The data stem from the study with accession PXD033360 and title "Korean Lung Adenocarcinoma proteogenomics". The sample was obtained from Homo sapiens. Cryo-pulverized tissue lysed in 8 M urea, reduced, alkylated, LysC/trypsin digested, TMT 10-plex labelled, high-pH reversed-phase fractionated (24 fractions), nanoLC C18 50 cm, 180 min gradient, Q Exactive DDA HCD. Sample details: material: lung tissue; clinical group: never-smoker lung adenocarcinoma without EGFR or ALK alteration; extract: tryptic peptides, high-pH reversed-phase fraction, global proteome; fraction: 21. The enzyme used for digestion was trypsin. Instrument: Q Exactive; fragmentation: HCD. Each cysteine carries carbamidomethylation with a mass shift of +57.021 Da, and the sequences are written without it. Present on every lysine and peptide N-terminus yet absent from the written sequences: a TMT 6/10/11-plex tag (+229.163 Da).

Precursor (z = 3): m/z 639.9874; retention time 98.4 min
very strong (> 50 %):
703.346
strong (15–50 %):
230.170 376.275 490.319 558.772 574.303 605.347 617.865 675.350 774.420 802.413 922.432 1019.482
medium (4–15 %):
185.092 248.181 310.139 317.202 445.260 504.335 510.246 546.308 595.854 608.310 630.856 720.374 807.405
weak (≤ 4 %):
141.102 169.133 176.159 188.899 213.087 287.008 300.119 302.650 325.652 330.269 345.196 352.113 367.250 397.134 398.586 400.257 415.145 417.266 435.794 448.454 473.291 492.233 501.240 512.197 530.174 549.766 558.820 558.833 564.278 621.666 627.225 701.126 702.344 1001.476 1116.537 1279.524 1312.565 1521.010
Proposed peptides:
1) SQEEVPPDSDDNK (almost certain)
Elemental formula: C74[13C]8H130N18[15N]2O32
Monoisotopic mass: 1916.9369 Da
Precursor error: +1.8 ppm
Share of listed intensity explained: 82%
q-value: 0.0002
Neutral mass: 1916.940 Da
Marked peaks:
376.28	y1+
490.32	y2+
605.35	y3+
720.37	y4+
807.41	y5+
922.43	y6+
1019.48	y7+
510.25	y7++
1116.54	y8+
558.77	y8++
608.31	y9++
317.20	b1+
445.26	b2+
574.30	b3+
703.35	b4+
802.41	b5+
473.29	y2-NH3+
1001.48	y7-H2O+
501.24	y7-H2O++
549.77	y8-H2O++
417.27	a2+
546.31	a3+
675.35	a4+
774.42	a5+
185.09	internal PD-CO
213.09	internal PD
300.12	internal PDS
310.14	internal PPD
415.15	internal PDSD
512.20	internal PPDSD
530.17	internal PDSDD
627.23	internal PPDSDD
230.17	cleaved tag